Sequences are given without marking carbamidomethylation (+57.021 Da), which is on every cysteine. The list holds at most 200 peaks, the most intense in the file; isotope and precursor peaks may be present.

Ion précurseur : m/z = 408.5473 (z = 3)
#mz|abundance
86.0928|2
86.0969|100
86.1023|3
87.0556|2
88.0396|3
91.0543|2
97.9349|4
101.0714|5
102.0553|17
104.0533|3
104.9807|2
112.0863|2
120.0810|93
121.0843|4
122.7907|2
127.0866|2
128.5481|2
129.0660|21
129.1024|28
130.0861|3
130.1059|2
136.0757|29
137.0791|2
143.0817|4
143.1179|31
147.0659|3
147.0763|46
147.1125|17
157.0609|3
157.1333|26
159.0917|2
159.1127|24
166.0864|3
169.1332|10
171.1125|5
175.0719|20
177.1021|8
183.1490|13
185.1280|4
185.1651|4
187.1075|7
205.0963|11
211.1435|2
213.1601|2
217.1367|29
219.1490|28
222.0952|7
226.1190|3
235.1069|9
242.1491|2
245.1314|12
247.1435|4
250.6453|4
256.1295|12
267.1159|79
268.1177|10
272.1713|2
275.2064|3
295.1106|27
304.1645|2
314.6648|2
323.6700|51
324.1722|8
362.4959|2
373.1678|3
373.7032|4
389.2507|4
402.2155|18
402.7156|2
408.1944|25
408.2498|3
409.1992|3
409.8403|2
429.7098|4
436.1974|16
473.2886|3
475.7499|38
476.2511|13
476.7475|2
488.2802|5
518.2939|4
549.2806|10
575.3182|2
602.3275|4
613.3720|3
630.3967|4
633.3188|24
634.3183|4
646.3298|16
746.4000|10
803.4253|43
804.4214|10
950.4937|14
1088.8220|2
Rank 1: SSVFGLDENKK (prob. 0.99)
Calculated monoisotopic mass: 1222.6194 Da
Mass error: +0.6 ppm
Explained intensity: 57%
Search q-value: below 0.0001
Observed mass: 1222.620 Da
Stretches of unproven order: none
Fragment annotation: [(147.11, "y1"), (275.21, "y2"), (389.25, "y3"), (518.29, "y4"), (633.32, "y5"), (746.40, "y6"), (373.70, "y6++"), (803.43, "y7"), (402.22, "y7++"), (950.49, "y8"), (475.75, "y8++"), (175.07, "b2"), (129.10, "y1-H2O"), (130.09, "y1-NH3"), (250.65, "y4-H2O++"), (157.06, "b2-H2O"), (256.13, "b3-H2O"), (147.08, "a2"), (143.12, "internal-GL-CO"), (159.11, "internal-SV-CO"), (171.11, "internal-GL"), (177.10, "internal-FG-CO"), (187.11, "internal-SV"), (205.10, "internal-FG"), (219.15, "internal-VF-CO"), (247.14, "internal-VF"), (304.16, "internal-VFG"), (86.10, "immonium L/I"), (87.06, "immonium N"), (88.04, "immonium D"), (102.06, "immonium E"), (120.08, "immonium F"), (121.08, "immonium F iso1"), (130.11, "y1-H2O iso1"), (402.72, "y7++ iso1"), (476.25, "y8++ iso1"), (634.32, "y5 iso1"), (804.42, "y7 iso1")]

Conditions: Sample: Nematostella vectensis. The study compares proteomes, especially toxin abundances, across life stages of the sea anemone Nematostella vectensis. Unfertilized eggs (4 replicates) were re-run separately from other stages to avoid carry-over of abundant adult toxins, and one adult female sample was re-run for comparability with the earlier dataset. Digestion of the proteins employed trypsin. Mass spectrometer: Q Exactive. Fragmentation method: HCD.